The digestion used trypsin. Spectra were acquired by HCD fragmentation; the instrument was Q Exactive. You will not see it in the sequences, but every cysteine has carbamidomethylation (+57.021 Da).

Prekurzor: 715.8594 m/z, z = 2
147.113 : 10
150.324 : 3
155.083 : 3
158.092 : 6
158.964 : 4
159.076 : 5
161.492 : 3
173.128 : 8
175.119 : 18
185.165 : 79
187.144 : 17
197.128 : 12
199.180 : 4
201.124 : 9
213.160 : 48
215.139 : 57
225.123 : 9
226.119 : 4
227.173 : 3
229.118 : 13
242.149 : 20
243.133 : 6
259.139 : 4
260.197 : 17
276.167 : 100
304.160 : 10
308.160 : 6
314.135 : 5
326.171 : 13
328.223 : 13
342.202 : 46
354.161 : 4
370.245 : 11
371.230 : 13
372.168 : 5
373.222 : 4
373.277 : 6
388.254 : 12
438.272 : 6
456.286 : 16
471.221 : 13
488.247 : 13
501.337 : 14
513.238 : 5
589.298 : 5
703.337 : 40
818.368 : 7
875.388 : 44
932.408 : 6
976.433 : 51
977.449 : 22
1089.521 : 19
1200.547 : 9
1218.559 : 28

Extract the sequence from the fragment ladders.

The precursor is at m/z 715.8594, its charge is 2+, and its neutral mass is 1429.704 Da.

y series, reading in from the C-terminus, initial value water plus a proton (19.018):
y1 175.119: +156.101 = R
y2 276.167: +101.048 = T
y4 488.247: +212.080 = perhaps D + P (order unknown)
y5 589.298: +101.051 = T
y6 703.337: +114.039 = N
y7 818.368: +115.031 = D
y8 875.388: +57.020 = G
y9 976.433: +101.045 = T
y10 1089.521: +113.088 = L/I
y11 1218.559: +129.038 = E
From: last y ion; to: whole peptide (MH+); difference: 212.15 = perhaps L/I + V (order unknown)

With a proton (1.007) as the starting point, the b ladder from the N-terminus reads:
b2 213.160: +212.153 = perhaps L/I + V (order unknown)
b3 342.202: +129.042 = E

The steps fix {212.153}ELTGDNT{212.080}TR, where a mass stands for residues that they leave open. L is written for L/I.

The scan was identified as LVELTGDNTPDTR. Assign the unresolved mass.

212.153: LV, 212.152 by calculation
212.080: PD, 212.080 by calculation
Peptide mass: 1429.705 Da (calculated).

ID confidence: 0.99
Peak assignments:
  276.17 y2
  185.17 a2
  215.14 internal LT
  976.43 y9
  213.16 b2
  342.20 b3
  875.39 y8
  703.34 y6
  1218.56 y11
  1089.52 y10
  175.12 y1
  187.14 internal LT-CO
  229.12 internal VE
  471.22 y4-NH3
  488.25 y4
  197.13 internal LT-H2O
  1200.55 y11-H2O
  201.12 internal VE-CO
  225.12 internal EL-H2O
  818.37 y7
  243.13 internal EL
  158.09 y1-NH3
  589.30 y5
  159.08 internal TG
  314.14 internal TPD
  259.14 y2-NH3